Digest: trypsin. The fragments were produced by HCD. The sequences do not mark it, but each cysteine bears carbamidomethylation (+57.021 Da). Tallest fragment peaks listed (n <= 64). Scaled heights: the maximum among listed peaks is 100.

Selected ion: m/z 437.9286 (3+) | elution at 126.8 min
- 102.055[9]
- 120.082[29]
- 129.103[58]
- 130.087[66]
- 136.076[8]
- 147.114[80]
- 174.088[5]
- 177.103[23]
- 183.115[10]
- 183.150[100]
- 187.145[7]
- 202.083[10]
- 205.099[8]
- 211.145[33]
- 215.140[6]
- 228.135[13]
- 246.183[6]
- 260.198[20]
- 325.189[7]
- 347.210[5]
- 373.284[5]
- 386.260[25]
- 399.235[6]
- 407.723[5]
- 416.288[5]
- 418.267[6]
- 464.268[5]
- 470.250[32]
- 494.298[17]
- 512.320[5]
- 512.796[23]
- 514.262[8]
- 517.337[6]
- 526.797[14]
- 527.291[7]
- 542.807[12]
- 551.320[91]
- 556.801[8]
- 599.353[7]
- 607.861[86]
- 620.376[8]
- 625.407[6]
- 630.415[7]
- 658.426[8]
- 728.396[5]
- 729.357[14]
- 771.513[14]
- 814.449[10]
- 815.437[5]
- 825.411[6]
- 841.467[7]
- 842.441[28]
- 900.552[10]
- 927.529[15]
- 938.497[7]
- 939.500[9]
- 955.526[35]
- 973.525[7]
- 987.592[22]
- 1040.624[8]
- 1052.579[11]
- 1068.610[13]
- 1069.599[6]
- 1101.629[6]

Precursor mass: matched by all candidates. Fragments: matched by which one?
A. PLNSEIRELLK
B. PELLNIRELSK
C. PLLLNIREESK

A, namely PLNSEIRELLK. Matched b and y ions per candidate: 19 for A, 2 for B and 5 for C.

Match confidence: near certain
Fragment matches: 147.11 y1; 260.20 y2; 373.28 y3; 187.15 y3++; 658.43 y5; 771.51 y6; 386.26 y6++; 900.55 y7; 987.59 y8; 494.30 y8++; 1101.63 y9; 551.32 y9++; 607.86 y10++; 211.15 b2; 325.19 b3; 939.50 b8; 470.25 b8++; 1052.58 b9; 526.80 b9++; 129.10 y1-H2O; 130.09 y1-NH3; 542.81 y9-NH3++; 599.35 y10-NH3++; 183.15 a2; 174.09 internal NS-CO; 202.08 internal NS; 228.14 internal LN; 399.24 internal EIR; 512.32 internal IREL; 102.06 immonium E